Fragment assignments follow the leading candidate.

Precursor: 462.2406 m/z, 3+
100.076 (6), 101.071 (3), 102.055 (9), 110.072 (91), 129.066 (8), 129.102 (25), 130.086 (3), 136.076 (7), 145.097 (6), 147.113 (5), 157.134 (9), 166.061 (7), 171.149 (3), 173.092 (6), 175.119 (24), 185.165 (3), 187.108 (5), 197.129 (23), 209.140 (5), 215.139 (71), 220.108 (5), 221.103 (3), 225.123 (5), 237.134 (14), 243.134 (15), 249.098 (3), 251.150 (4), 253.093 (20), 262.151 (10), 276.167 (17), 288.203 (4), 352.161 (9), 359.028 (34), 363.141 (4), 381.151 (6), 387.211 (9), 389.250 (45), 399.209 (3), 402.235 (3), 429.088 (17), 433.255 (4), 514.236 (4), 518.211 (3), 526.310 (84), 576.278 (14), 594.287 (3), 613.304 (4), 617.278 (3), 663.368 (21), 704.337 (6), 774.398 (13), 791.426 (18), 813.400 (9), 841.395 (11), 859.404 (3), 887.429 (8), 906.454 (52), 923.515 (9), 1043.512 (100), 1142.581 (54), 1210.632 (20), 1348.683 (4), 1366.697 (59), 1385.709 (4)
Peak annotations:
ion	m/z
y1	175.119
y2	276.167
y3	389.250
y4	526.310
y5	663.368
y6	791.426
y7	906.454
y8	1043.512
y9	1142.581
b2	243.134
b5	594.287
b7	859.404
y6-NH3	774.398
y6-H2O^2	387.211
b2-H2O	225.123
b5-H2O	576.278
b6-H2O	704.337
b7-H2O	841.395
a1	102.055
a2	215.139
internal-VH-CO	209.140
internal-VH	237.134
internal-HL	251.150
internal-HD	253.093
internal-VHD	352.161
internal-HDQ	381.151
internal-HDQH	518.211
imm. Q	101.071
imm. H	110.072
Shortlist:
1) EIVHDQHHLTR - 0.99
Modified residues: none
Formula: C59H93N21O18
Mass error: -0.6 ppm
Backbone bonds with an ion: 9 of 10
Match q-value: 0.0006
Order not shown by the fragments: E1-I2

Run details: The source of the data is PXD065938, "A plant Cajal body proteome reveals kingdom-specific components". The sample comes from Nicotiana benthamiana. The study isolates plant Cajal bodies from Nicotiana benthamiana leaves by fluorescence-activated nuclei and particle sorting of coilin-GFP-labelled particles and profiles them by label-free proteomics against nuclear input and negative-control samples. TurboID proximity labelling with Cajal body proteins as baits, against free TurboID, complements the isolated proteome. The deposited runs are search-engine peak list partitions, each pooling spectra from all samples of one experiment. Sample conditions: material: leaf; extract: streptavidin-enriched biotinylated proteins; treatment: biotin labelling; method: Q Exactive HF, top7; pooled peak list. Peptides were produced with trypsin as the protease. Peaks come from MaxQuant's processed lists, in which most multiply charged fragments are given as 1+.